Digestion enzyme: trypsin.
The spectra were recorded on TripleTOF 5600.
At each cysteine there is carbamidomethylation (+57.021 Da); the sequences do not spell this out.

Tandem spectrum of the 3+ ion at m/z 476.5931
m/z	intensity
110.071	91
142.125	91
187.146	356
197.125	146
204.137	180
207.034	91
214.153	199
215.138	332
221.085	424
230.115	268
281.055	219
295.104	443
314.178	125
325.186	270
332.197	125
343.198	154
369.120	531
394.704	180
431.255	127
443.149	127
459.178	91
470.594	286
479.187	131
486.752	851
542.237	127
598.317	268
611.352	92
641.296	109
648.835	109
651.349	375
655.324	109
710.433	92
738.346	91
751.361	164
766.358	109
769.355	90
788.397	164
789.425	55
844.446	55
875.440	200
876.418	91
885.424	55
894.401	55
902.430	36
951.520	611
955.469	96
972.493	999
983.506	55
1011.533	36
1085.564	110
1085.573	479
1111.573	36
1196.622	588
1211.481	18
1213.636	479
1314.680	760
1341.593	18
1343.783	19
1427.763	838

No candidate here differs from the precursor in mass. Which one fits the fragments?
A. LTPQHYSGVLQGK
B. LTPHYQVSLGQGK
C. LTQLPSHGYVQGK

Option C. Matching b and y ions: 6 for A, 5 for B and 14 for C.

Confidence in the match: near certain
Peak identities: y9 972.49, y9(2+) 486.75, parent 1427.76, y12 1314.68, y11-17 1196.62, y10 1085.57, y11 1213.64, y6 651.35, a2 187.15, b2 215.14, parent-18(3+) 470.59, b3-18 325.19, internal TQ 230.12, y11-18(2+) 598.32, y8 875.44, y2 204.14, y7(2+) 394.70, y7 788.40, b3 343.20, b2-18 197.13, y4 431.26, internal PSHGY 542.24, y3 332.20, y12-18(2+) 648.84, y9-17 955.47, imm. H 110.07